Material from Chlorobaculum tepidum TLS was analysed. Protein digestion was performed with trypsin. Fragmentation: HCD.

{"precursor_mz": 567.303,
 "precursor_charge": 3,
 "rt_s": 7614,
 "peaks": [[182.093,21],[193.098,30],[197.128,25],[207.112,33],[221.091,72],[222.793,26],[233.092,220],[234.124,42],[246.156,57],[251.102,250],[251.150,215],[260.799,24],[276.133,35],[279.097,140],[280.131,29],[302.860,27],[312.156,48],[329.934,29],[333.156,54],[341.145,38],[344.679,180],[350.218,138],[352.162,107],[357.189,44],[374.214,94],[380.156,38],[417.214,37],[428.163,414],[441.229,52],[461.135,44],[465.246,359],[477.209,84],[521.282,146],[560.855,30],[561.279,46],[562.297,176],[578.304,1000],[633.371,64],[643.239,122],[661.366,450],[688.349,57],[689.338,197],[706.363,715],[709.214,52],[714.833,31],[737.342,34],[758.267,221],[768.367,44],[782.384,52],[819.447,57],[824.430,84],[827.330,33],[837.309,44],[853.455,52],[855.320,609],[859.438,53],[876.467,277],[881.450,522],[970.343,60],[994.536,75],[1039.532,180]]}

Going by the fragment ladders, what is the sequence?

The neutral mass is 1698.887 Da for the 3+ precursor at m/z 567.303.

Beginning at water plus a proton (19.018), read the y ions from the C-terminus:
y2 246.156: +227.138 = possibly A + R, or L/I + N, or Q + V
y3 374.214: +128.058 = Q
y4 521.282: +147.068 = F
y5 578.304: +57.022 = G
y6 706.363: +128.059 = Q
y7 819.447: +113.084 = L/I
y8 876.467: +57.020 = G
y9 1039.532: +163.065 = Y
Spacing between the final y ion and MH+: 660.36 = an unassigned stretch

b ladder (N-terminus first), start = proton (1.007):
b2 251.150: +250.143 = possibly H + L/I
b3 350.218: +99.068 = V
b4 465.246: +115.028 = D
b5 562.297: +97.051 = P
b6 661.366: +99.069 = V
b7 824.430: +163.064 = Y
b8 881.450: +57.020 = G
b9 994.536: +113.086 = L/I

Together the steps give <gap 250.143>VDPVYGLQGFQ<gap 227.138>, with each open stretch written as its mass. Read L as L or I.

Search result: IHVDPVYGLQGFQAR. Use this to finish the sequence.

The gap of 250.143 is IH, calculated 250.143.
The gap of 227.138 is AR, calculated 227.138.
The peptide's calculated mass is 1698.884 Da.

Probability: 0.99
Fragment assignments: 193.10 int. YG-CO | 197.13 int. PV | 221.09 int. YG | 246.16 y2 | 251.15 b2 | 276.13 int. FQ | 312.16 int. VDP | 333.16 int. QGF | 350.22 b3 | 352.16 int. HVD | 357.19 y3-NH3 | 374.21 y3 | 417.21 int. PVYG | 441.23 b8++ | 465.25 b4 | 521.28 y4 | 561.28 y5-NH3 | 562.30 b5 | 578.30 y5 | 633.37 a6 | 661.37 b6 | 689.34 y6-NH3 | 706.36 y6 | 819.45 y7 | 824.43 b7 | 853.46 a8 | 859.44 y8-NH3 | 876.47 y8 | 881.45 b8 | 994.54 b9 | 1039.53 y9